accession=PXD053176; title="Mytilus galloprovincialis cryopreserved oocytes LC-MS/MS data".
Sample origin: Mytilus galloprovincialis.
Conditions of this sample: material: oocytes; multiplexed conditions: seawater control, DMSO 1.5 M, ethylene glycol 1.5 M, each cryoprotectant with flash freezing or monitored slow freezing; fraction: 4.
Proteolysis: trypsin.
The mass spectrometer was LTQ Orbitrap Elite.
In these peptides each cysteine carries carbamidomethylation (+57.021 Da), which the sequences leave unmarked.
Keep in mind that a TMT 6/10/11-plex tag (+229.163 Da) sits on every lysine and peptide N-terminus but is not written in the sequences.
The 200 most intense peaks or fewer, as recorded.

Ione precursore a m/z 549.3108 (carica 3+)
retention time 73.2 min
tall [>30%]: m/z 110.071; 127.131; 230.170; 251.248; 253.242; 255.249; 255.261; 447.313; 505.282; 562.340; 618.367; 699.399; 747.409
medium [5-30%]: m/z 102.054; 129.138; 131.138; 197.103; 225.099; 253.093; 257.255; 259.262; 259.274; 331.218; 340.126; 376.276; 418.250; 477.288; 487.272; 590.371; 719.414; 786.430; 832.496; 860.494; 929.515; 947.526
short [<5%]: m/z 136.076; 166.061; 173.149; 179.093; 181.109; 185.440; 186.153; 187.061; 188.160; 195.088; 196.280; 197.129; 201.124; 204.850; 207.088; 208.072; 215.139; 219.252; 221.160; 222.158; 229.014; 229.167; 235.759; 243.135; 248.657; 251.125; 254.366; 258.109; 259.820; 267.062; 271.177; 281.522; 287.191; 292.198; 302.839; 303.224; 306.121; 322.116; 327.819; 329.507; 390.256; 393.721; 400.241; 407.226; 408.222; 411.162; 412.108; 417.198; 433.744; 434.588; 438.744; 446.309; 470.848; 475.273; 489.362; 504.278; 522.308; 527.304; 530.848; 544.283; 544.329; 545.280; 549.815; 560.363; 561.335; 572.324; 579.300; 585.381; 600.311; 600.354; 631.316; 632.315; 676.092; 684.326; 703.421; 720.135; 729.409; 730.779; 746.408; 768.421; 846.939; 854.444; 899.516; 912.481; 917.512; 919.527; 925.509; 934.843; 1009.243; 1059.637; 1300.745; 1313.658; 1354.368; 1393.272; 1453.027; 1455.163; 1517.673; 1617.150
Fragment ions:
- 102.054: immonium E
- 110.071: immonium H
- 127.131: tag reporter
- 129.138: tag reporter
- 131.138: tag reporter
- 197.103: internal-SH-CO
- 201.124: internal-SL
- 207.088: internal-SH-H2O
- 215.139: internal-LE-CO
- 225.099: internal-SH
- 230.170: tag ion
- 243.135: internal-LE
- 253.093: internal-HD
- 303.224: a1
- 322.116: internal-SHD-H2O
- 331.218: b1
- 340.126: internal-SHD
- 376.276: y1
- 390.256: a2
- 393.721: y5 2+
- 400.241: b2-H2O
- 411.162: internal-SHDA
- 417.198: internal-SSLE
- 418.250: b2
- 447.313: y2
- 477.288: a3
- 487.272: b3-H2O
- 505.282: b3
- 544.329: y3-H2O
- 562.340: y3
- 590.371: a4
- 600.311: b9 2+
- 600.354: b4-H2O
- 618.367: b4
- 699.399: y4
- 719.414: a5
- 747.409: b5
- 768.421: y5-H2O
- 786.430: y5
- 832.496: a6
- 860.494: b6
- 899.516: y6
- 919.527: a7
- 929.515: b7-H2O
- 947.526: b7
Possible sequences:
#1 TSSLEISHDAK | 0.99
Chemical formula: C65[13C]8H122N16[15N]2O24
Precursor mass error: +1.0 ppm
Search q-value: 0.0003
Species: Mytilus galloprovincialis
Stretches of unproven order: none